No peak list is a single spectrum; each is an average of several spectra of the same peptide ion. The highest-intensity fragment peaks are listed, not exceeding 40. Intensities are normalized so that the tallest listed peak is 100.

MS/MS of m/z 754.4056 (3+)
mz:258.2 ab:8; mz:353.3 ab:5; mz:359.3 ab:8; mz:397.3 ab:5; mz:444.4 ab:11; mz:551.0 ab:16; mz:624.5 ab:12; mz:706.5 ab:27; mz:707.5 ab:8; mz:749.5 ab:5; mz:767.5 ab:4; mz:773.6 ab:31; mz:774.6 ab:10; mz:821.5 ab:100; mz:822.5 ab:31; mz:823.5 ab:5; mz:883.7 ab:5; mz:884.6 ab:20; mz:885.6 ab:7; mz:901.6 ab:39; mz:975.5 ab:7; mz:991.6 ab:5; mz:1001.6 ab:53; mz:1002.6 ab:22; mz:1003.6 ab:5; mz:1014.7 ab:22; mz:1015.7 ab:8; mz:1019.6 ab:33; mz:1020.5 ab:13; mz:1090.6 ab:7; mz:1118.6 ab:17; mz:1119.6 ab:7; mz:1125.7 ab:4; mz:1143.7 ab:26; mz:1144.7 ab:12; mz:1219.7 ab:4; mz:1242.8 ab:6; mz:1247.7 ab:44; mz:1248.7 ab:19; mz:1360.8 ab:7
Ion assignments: {"258.2": "b2", "359.3": "y3", "444.4": "b4", "551.0": "b10-H2O++", "624.5": "b11++", "706.5": "b6", "707.5": "b6 M+1", "773.6": "y7", "774.6": "y7 M+1", "821.5": "b7", "822.5": "b7 M+1", "883.7": "y8-H2O", "884.6": "y8-NH3", "885.6": "y8-NH3 M+1", "901.6": "y8", "991.6": "a9", "1001.6": "b18++ or b9-H2O", "1014.7": "y9", "1015.7": "y9 M+1", "1019.6": "b9", "1020.5": "b9 M+1", "1118.6": "b10", "1119.6": "b10 M+1", "1125.7": "y10-H2O", "1143.7": "y10", "1144.7": "y10 M+1", "1242.8": "y11", "1247.7": "b11", "1248.7": "b11 M+1", "1360.8": "b12"}
What it could be: {"RTSVFDDPTVEIQELTAVIK": "99%"}
Monoisotopic mass: 2260.1951 Da
Share of listed intensity explained: 90%
Bonds covered: 10 of 19

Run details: The sample was obtained from Zea mays. Fragment ions were generated by HCD. Low-resolution MS/MS; allow 0.5 m/z on fragment masses.